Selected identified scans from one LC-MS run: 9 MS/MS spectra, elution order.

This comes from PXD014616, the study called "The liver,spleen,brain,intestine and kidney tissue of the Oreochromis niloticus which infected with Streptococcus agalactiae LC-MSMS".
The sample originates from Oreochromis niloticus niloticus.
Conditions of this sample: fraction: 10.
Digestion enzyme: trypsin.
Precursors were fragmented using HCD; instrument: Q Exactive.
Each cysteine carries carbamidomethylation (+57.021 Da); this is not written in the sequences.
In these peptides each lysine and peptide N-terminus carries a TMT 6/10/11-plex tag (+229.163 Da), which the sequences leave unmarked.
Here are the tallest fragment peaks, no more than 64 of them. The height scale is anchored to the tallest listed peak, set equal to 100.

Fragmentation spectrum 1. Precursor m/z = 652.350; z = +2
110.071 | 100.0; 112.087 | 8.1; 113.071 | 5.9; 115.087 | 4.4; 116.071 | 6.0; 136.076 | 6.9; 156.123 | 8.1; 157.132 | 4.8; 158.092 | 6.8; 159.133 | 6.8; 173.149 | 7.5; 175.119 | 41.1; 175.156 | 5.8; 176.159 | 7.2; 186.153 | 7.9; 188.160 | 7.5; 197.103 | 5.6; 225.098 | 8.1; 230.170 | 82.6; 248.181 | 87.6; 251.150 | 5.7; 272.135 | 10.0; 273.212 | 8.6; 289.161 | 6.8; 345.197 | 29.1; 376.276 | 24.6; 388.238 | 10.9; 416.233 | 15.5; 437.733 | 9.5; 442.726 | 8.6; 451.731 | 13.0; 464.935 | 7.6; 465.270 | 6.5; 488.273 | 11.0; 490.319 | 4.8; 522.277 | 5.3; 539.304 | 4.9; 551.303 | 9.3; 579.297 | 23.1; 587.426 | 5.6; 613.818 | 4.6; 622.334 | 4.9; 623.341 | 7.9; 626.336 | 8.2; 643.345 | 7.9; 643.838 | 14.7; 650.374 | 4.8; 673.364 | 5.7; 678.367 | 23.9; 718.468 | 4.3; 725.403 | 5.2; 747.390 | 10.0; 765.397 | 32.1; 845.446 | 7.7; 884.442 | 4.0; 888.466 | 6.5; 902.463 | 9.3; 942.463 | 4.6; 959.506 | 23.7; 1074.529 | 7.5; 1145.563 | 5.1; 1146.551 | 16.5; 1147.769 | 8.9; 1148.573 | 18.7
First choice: DAYVSHLNR, almost certain
Protein: glutathione-disulfide reductase (GSR, A0A669EB03)
Protein positions: 130-138
Observed mass: 1302.685 Da
Identified fragments: 110.071 is immonium H, 112.087 is immonium R-NH3, 136.076 is immonium Y, 158.092 is y1-NH3, 175.119 is y1, 197.103 is int SH-CO, 225.098 is int SH, 230.170 is tag ion, 251.150 is int HL, 272.135 is y2-NH3, 289.161 is y2, 345.197 is b1, 388.238 is a2, 416.233 is b2, 442.726 is b6-H2O 2+, 451.731 is b6 2+, 522.277 is y4-NH3, 539.304 is y4, 551.303 is a3, 579.297 is b3, 626.336 is y5, 643.345 is precursor-H2O 2+, 643.838 is precursor-NH3 2+, 650.374 is a4, 678.367 is b4, 725.403 is y6, 747.390 is b5-H2O, 765.397 is b5, 884.442 is b6-H2O, 888.466 is y7, 902.463 is b6, 959.506 is y8

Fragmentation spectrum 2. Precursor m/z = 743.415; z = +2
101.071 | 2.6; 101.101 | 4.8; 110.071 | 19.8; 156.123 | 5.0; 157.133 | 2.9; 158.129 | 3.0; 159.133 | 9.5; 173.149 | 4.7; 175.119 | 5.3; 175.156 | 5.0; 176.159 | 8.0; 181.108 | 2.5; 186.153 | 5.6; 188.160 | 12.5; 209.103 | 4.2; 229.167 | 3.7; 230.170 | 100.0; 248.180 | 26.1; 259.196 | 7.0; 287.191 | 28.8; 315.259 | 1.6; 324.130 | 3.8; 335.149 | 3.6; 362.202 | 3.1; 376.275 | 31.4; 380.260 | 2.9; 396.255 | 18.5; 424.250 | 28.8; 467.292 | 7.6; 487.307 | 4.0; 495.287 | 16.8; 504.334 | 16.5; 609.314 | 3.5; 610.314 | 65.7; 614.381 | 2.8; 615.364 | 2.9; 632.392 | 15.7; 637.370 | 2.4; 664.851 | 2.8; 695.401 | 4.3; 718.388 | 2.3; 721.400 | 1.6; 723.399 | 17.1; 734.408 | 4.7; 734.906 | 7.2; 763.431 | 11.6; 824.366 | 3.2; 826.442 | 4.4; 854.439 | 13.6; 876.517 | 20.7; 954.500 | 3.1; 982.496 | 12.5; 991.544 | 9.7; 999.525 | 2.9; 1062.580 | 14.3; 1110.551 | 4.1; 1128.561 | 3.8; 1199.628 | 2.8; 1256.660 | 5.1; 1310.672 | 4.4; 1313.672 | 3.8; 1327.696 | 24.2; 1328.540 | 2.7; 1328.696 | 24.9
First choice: GHADLMQQK, almost certain
Observed mass: 1484.815 Da
Identified fragments: 101.071 is immonium Q, 110.071 is immonium H, 181.108 is int HA-CO, 209.103 is int HA, 230.170 is tag ion, 259.196 is a1, 287.191 is b1, 324.130 is int HAD, 362.202 is b5 2+, 376.275 is y1, 396.255 is a2, 424.250 is b2, 467.292 is a3, 487.307 is y2-NH3, 495.287 is b3, 504.334 is y2, 610.314 is b4, 614.381 is y3-H2O, 615.364 is y3-NH3, 632.392 is y3, 695.401 is a5, 723.399 is b5, 734.408 is precursor-H2O 2+, 734.906 is precursor-NH3 2+, 763.431 is y4, 826.442 is a6, 854.439 is b6, 876.517 is y5, 954.500 is a7, 982.496 is b7, 991.544 is y6, 1062.580 is y7, 1110.551 is b8

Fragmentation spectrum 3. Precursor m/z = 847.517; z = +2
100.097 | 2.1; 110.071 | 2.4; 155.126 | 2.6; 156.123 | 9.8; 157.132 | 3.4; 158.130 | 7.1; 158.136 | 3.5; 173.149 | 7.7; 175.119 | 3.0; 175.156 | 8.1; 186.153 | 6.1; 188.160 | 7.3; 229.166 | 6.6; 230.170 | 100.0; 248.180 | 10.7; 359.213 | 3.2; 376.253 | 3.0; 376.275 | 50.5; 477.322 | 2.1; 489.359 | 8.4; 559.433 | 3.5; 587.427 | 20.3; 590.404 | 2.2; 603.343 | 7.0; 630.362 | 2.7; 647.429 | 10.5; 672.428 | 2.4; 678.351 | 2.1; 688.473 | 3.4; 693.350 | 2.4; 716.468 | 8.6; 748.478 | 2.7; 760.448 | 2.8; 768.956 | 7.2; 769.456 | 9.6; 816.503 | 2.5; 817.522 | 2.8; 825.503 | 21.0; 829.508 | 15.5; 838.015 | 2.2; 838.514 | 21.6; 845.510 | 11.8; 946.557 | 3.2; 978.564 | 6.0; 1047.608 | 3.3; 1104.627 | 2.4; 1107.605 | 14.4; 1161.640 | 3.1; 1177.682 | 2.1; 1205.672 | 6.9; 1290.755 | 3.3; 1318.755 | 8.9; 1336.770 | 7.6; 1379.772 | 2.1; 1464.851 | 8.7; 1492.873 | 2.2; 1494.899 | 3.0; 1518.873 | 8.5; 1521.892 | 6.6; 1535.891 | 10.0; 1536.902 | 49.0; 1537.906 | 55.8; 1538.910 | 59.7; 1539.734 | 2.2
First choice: KEETTGTLK, almost certain
Protein: Talin 1 (TLN1, I3K0F0)
Protein positions: 138-146
Observed mass: 1693.019 Da
Identified fragments: 230.170 is tag ion, 376.275 is y1, 489.359 is y2, 559.433 is a1, 587.427 is b1, 590.404 is y3, 603.343 is b7 2+, 647.429 is y4, 688.473 is a2, 716.468 is b2, 748.478 is y5, 817.522 is a3, 838.514 is precursor-H2O 2+, 845.510 is b3, 946.557 is b4, 978.564 is y7, 1047.608 is b5, 1104.627 is b6, 1107.605 is y8, 1177.682 is a7, 1205.672 is b7, 1290.755 is a8, 1318.755 is b8

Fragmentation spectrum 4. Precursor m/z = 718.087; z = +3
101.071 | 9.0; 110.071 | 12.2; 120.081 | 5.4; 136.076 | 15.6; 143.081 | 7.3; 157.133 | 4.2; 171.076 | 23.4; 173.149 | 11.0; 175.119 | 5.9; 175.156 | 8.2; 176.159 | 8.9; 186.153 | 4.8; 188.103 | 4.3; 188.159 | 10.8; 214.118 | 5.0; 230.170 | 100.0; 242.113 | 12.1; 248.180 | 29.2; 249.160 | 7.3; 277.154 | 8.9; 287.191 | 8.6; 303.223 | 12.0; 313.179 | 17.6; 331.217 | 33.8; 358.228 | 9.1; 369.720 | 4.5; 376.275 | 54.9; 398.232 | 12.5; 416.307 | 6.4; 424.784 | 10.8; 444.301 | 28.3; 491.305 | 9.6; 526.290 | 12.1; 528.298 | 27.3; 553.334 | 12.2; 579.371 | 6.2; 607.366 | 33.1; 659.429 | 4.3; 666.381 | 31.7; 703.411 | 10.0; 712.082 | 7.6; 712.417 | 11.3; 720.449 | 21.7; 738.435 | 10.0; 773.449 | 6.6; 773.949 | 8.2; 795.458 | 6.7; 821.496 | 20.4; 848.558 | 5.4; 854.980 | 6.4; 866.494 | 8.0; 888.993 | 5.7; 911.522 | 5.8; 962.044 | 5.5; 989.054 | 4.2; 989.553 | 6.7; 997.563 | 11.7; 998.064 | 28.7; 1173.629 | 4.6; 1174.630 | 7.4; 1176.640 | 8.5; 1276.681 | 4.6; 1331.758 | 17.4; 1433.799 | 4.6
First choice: TLYLTPEQEKDK, almost certain
Protein: Eukaryotic peptide chain release factor subunit 1 (ETF1, A0A669B6Y8)
Protein positions: 349-360
Observed mass: 2151.239 Da
Identified fragments: 101.071 is immonium Q, 136.076 is immonium Y, 230.170 is tag ion, 249.160 is int LY-CO, 277.154 is int LY, 303.223 is a1, 331.217 is b1, 376.275 is y1, 416.307 is a2, 424.784 is y3 2+, 444.301 is b2, 491.305 is y2, 553.334 is y5 2+, 579.371 is a3, 607.366 is b3, 666.381 is y7 2+, 712.082 is precursor-H2O 3+, 712.417 is precursor-NH3 3+, 720.449 is b4, 773.449 is y9 2+, 773.949 is y9 2+ M+1, 821.496 is b5, 848.558 is y3, 854.980 is y10 2+, 888.993 is b11 2+, 911.522 is y11 2+, 1331.758 is y7

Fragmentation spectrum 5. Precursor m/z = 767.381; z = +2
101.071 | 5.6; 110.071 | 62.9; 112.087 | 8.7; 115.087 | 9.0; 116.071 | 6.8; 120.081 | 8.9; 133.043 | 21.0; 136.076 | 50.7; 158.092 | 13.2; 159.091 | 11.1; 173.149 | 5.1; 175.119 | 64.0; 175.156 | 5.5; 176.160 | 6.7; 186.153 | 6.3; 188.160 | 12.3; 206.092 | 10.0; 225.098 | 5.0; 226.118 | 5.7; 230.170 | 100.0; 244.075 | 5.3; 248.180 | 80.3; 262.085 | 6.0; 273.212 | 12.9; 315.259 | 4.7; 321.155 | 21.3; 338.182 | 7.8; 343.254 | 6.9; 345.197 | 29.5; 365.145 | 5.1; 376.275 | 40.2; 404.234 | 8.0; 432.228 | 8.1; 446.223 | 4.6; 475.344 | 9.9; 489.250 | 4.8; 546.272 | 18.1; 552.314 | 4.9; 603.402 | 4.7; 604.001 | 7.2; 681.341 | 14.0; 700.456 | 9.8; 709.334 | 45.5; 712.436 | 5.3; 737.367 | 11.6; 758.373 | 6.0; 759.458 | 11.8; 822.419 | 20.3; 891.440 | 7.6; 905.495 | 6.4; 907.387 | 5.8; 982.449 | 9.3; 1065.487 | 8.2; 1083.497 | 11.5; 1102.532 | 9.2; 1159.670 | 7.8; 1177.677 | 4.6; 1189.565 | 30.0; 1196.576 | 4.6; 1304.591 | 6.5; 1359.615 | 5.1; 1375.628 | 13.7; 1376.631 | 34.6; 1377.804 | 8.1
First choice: DSGGYICTIYR, almost certain
Observed mass: 1532.747 Da
Identified fragments: 112.087 is immonium R-NH3, 133.043 is immonium C(cam), 136.076 is immonium Y, 158.092 is y1-NH3, 175.119 is y1, 230.170 is tag ion, 321.155 is y2-NH3, 338.182 is y2, 345.197 is b1, 365.145 is int SGGY, 404.234 is a2, 432.228 is b2, 489.250 is b3, 546.272 is b4, 552.314 is y4, 681.341 is a5, 709.334 is b5, 758.373 is precursor-H2O 2+, 822.419 is b6, 982.449 is b7, 1065.487 is b8-H2O, 1083.497 is b8, 1102.532 is y9, 1189.565 is y10, 1196.576 is b9

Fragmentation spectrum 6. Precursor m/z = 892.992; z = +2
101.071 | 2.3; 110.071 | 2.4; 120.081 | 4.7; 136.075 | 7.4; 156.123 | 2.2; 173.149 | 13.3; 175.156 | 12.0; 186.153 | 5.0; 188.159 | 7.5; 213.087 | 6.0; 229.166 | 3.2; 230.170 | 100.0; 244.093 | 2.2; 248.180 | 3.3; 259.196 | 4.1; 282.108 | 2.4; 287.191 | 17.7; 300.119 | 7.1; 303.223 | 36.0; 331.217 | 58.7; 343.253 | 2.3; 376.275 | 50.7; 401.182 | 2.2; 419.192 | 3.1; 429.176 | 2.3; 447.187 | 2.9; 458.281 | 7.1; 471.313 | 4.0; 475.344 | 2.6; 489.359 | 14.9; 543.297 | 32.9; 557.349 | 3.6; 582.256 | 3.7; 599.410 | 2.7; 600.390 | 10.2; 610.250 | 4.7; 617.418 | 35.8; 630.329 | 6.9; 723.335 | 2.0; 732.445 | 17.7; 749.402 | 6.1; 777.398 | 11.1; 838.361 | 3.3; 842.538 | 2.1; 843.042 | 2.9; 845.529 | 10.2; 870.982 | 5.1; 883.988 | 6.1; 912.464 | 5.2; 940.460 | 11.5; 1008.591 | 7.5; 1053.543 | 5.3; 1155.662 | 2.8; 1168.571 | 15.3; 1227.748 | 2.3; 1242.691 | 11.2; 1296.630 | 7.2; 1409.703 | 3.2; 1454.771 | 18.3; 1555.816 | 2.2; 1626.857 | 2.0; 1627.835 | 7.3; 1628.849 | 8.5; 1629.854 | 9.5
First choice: TPDSFYIDQIK, almost certain
Protein: Collagen type VI alpha 1 chain (COL6A1, A0A669E637)
Protein positions: 36-46
Observed mass: 1783.969 Da
Identified fragments: 101.071 is immonium Q, 120.081 is immonium F, 136.075 is immonium Y, 213.087 is int PD, 230.170 is tag ion, 244.093 is int DQ, 282.108 is int PDS-H2O, 300.119 is int PDS, 303.223 is a1, 331.217 is b1, 376.275 is y1, 447.187 is int PDSF, 489.359 is y2, 543.297 is b3, 599.410 is y3-H2O, 600.390 is y3-NH3, 610.250 is int PDSFY, 617.418 is y3, 630.329 is b4, 723.335 is int PDSFYI, 732.445 is y4, 749.402 is a5, 777.398 is b5, 845.529 is y5, 883.988 is precursor-H2O 2+, 912.464 is a6, 940.460 is b6, 1008.591 is y6, 1053.543 is b7, 1155.662 is y7, 1168.571 is b8, 1242.691 is y8, 1296.630 is b9, 1409.703 is b10, 1454.771 is y10

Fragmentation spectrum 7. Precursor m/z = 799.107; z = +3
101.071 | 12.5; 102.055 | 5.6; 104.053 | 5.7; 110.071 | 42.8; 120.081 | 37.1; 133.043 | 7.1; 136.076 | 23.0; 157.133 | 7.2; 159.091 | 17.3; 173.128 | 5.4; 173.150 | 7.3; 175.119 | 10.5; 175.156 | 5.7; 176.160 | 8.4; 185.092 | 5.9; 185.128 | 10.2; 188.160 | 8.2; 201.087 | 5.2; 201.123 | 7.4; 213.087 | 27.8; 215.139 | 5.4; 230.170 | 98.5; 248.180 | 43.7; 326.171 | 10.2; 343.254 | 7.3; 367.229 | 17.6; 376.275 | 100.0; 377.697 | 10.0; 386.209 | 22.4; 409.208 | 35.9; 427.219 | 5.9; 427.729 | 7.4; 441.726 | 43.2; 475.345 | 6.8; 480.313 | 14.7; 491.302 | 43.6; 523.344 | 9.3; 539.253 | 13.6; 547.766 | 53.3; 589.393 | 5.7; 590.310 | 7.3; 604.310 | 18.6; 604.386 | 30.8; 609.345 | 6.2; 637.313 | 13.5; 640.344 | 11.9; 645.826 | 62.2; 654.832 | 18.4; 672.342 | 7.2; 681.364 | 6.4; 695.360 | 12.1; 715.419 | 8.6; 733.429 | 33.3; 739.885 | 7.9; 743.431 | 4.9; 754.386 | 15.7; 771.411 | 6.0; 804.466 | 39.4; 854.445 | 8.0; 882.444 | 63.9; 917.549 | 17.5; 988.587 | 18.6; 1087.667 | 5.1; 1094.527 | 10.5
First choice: HLCNQPDLTVALAELDK, almost certain
Protein: Bifunctional glutamate/proline--tRNA ligase (EPRS1, A0A669F2J5)
Protein positions: 129-145
Observed mass: 2394.299 Da
Identified fragments: 101.071 is immonium Q, 102.055 is immonium E, 110.071 is immonium H, 133.043 is immonium C(cam), 157.133 is int AL-CO, 173.128 is int TV-CO, 185.092 is int PD-CO, 185.128 is int AL, 201.087 is int AE, 201.123 is int TV, 213.087 is int PD, 215.139 is int LT, 230.170 is tag ion, 326.171 is int PDL, 367.229 is b1, 376.275 is y1, 377.697 is b4 2+, 427.219 is int PDLT, 441.726 is b5 2+, 480.313 is b2, 491.302 is y2, 539.253 is b7-NH3 2+, 547.766 is b7 2+, 604.310 is b8 2+, 604.386 is y3, 640.344 is b3, 645.826 is b9-H2O 2+, 654.832 is b9 2+, 695.360 is b10-H2O 2+, 715.419 is y4-H2O, 733.429 is y4, 739.885 is b11 2+, 754.386 is b4, 804.466 is y5, 854.445 is a5, 882.444 is b5, 917.549 is y6, 988.587 is y7, 1094.527 is b7

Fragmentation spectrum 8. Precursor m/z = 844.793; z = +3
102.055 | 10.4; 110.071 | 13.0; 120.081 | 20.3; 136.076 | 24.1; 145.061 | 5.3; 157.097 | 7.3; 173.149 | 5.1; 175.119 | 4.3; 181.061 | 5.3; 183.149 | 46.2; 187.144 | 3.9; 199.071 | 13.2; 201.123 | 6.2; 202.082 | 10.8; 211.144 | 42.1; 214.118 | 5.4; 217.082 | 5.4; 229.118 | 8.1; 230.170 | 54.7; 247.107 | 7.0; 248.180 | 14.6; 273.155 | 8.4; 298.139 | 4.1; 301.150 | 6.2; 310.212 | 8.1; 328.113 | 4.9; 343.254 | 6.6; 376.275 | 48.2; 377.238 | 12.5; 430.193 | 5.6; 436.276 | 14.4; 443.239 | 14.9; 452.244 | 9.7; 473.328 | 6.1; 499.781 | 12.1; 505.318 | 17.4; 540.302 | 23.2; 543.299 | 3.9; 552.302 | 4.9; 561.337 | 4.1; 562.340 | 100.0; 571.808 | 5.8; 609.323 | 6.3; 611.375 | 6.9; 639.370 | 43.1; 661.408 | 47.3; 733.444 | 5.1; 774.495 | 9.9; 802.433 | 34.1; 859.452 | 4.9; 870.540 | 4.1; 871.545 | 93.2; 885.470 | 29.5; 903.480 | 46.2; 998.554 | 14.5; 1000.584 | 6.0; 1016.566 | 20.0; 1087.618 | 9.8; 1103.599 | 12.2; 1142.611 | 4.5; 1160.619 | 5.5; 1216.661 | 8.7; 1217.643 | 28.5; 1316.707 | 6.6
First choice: FYVYTISGGVESEPLVGEK, almost certain
Protein: Fibronectin (FN1, I3J5Q9)
Protein positions: 934-952
Observed mass: 2531.357 Da
Identified fragments: 102.055 is immonium E, 120.081 is immonium F, 136.076 is immonium Y, 145.061 is int SG, 157.097 is int GV, 183.149 is int PL-CO, 199.071 is int ES-H2O, 201.123 is int IS, 202.082 is int SGG, 211.144 is int PL, 214.118 is int GGV, 217.082 is int ES, 229.118 is int VE, 230.170 is tag ion, 301.150 is int SGGV, 310.212 is int PLV, 376.275 is y1, 377.238 is b1, 436.276 is y6 2+, 505.318 is y2, 540.302 is b2, 562.340 is y3, 611.375 is a3, 639.370 is b3, 661.408 is y4, 774.495 is y5, 802.433 is b4, 871.545 is y6, 885.470 is b5-H2O, 903.480 is b5, 998.554 is b6-H2O, 1000.584 is y7, 1016.566 is b6, 1087.618 is y8, 1103.599 is b7, 1142.611 is b8-H2O, 1160.619 is b8, 1216.661 is y9, 1217.643 is b9, 1316.707 is b10

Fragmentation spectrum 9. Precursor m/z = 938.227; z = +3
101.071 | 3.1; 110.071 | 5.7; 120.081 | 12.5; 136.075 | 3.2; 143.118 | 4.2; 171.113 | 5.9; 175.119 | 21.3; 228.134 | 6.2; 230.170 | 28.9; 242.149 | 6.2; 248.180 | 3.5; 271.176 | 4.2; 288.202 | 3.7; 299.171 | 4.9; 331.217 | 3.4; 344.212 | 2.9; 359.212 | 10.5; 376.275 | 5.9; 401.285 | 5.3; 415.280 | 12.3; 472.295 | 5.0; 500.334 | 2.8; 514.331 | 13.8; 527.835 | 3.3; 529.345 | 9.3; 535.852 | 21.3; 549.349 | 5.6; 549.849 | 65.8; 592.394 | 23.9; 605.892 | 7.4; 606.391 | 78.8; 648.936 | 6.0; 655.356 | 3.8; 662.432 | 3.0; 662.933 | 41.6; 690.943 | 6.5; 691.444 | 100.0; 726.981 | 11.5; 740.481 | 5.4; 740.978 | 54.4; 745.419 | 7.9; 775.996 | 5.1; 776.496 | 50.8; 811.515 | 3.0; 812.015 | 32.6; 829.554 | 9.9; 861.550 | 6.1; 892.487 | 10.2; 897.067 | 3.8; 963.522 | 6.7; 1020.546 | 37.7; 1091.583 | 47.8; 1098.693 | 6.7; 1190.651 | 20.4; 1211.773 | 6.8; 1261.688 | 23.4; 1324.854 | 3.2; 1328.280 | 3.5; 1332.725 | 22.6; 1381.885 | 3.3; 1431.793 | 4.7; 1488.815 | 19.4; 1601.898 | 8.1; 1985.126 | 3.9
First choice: ELKPTAIIGVAAVAGAFSEQIIR, almost certain
Protein: Malic enzyme (ME1, A0A669BAC9)
Protein positions: 387-409
Observed mass: 2811.659 Da
Identified fragments: 101.071 is immonium Q, 120.081 is immonium F, 143.118 is int IG-CO, 171.113 is int IG, 175.119 is y1, 228.134 is int GVA, 230.170 is tag ion, 242.149 is int QI, 271.176 is y2-NH3, 288.202 is y2, 299.171 is int GVAA, 331.217 is a1, 359.212 is b1, 401.285 is y3, 415.280 is b3 2+, 472.295 is b2, 514.331 is b5 2+, 529.345 is y4, 549.849 is b6 2+, 606.391 is b7 2+, 662.933 is b8 2+, 691.444 is b9 2+, 740.978 is b10 2+, 745.419 is y6, 776.496 is b11 2+, 812.015 is b12 2+, 829.554 is b3, 861.550 is b13 2+, 892.487 is y7, 897.067 is b14 2+, 963.522 is y8, 1020.546 is y9, 1091.583 is y10, 1098.693 is b6, 1190.651 is y11, 1211.773 is b7, 1261.688 is y12, 1324.854 is b8, 1332.725 is y13, 1381.885 is b9, 1431.793 is y14, 1488.815 is y15, 1601.898 is y16